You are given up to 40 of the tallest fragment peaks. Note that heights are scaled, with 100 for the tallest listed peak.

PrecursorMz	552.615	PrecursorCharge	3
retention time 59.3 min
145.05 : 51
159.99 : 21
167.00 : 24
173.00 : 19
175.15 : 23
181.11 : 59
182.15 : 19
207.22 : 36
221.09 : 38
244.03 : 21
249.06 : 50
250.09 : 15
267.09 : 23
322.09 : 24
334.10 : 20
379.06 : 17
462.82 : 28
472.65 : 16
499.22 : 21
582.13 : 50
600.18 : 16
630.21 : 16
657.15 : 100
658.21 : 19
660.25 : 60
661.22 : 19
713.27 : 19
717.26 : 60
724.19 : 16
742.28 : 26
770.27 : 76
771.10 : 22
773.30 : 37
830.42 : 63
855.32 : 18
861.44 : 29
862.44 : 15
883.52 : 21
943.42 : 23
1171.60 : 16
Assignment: EHFADLLLSNH(cam)FR
Conf.: favoured
Neutral mass: 1654.823 Da
Assigned peaks: y1 175.15; b2-H2O 249.06; b2 267.09; y2 322.09; y7²⁺ 472.65; y3-NH3 499.22; b5-H2O 582.13; b5 600.18; y4 630.21; b6 713.27; y5 717.26; y6 830.42; y7 943.42; y9 1171.60

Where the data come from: Digestion enzyme: trypsin. Fragmentation method: HCD. MS2 resolution: low (0.5 m/z tolerance).